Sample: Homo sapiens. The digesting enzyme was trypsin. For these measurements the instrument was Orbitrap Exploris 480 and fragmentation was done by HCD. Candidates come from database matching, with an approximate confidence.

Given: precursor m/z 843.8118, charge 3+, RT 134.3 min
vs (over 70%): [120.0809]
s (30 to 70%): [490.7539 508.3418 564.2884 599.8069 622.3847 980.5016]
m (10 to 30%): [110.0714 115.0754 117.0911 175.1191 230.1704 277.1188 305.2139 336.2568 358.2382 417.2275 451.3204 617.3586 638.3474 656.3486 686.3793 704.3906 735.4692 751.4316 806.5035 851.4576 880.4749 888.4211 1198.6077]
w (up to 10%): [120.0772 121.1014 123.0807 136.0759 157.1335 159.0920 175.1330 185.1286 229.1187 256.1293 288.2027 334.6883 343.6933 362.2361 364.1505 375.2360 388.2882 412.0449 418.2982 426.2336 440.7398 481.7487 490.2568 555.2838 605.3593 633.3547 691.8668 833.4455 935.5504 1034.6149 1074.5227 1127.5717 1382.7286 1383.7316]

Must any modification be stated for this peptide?
Yes. The peptide carries the following: a TMTpro tag on the N-terminus and a TMTpro tag on K19.

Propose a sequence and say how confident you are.
[TMTpro]-GPGTSFEFALAIVEALNGK[TMTpro] 0.99

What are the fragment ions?
120.0809 → immonium F
157.1335 → int(AL-CO)
185.1286 → int(AL)
229.1187 → int(VE)
256.1293 → int(PGT)
277.1188 → int(FE)
305.2139 → whole tag
362.2361 → b1
364.1505 → int(SFE)
451.3204 → y1
508.3418 → y2
605.3593 → y3-NH3
617.3586 → b4
622.3847 → y3
686.3793 → b5-H2O
704.3906 → b5
735.4692 → y4
806.5035 → y5
833.4455 → b6-H2O
851.4576 → b6
935.5504 → y6
980.5016 → b7
1034.6149 → y7
1127.5717 → b8
1198.6077 → b9
1382.7286 → b11
1383.7316 → b11 isotope

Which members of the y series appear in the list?
y1, y2, y3, y4, y5, y6 and y7.

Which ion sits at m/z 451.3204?
m/z 451.3204 is y1: the last residue (K), charge 1+.